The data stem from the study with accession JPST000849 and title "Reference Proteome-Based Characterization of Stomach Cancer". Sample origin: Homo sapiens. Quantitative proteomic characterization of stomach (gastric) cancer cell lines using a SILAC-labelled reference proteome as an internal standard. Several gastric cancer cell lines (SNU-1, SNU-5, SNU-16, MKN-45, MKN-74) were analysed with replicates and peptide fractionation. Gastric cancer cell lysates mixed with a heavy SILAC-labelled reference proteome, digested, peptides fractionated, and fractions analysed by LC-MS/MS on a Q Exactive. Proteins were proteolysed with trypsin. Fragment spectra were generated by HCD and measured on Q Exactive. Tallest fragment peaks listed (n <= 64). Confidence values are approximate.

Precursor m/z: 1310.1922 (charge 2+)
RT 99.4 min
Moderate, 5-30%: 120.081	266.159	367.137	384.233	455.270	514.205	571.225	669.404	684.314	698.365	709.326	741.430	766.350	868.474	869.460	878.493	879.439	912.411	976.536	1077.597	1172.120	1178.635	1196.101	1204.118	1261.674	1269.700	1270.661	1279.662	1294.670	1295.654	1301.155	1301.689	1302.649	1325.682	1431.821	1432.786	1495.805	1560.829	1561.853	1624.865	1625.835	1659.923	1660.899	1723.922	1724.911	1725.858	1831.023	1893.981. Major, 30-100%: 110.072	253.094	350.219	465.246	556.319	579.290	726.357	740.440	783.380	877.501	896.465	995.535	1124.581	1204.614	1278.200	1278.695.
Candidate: VIHDNFGIVEGLM(+15.99)TTVHAITATQK(+8.01)
Confidence: very high, 99%
Other possibilities: n/a
Elemental formula: C109[13C]6H187N29[15N]2O36S | Calculated monoisotopic mass: 2618.3618 Da | Intensity explained: 65% | Bond coverage: 16 of 23 | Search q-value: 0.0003 | Taxon: Homo sapiens
Ions assigned:
| m/z | ion |
|---|---|
| 110.072 | immonium H |
| 120.081 | immonium F |
| 253.094 | int(HD) |
| 266.159 | y2-NH3 |
| 350.219 | b3 |
| 367.137 | int(HDN) |
| 384.233 | y3 |
| 455.270 | y4 |
| 465.246 | b4 |
| 514.205 | int(HDNF) |
| 556.319 | y5 |
| 579.290 | b5 |
| 669.404 | y6 |
| 698.365 | a6 |
| 709.326 | b6-NH3 |
| 726.357 | b6 |
| 740.440 | y7 |
| 766.350 | b7-NH3 |
| 783.380 | b7 |
| 868.474 | a8 |
| 877.501 | y8 |
| 879.439 | b8-NH3 |
| 896.465 | b8 |
| 995.535 | b9 |
| 1124.581 | b10 |
| 1172.120 | y22-CH4SO++ |
| 1204.118 | y22++ |
| 1204.614 | y22++ 13C |
| 1294.670 | b12 |
| 1495.805 | y14 |
| 1659.923 | y16-CH4SO |
| 1723.922 | y16 |
| 1724.911 | y16 13C |
| 1725.858 | b16-NH3 |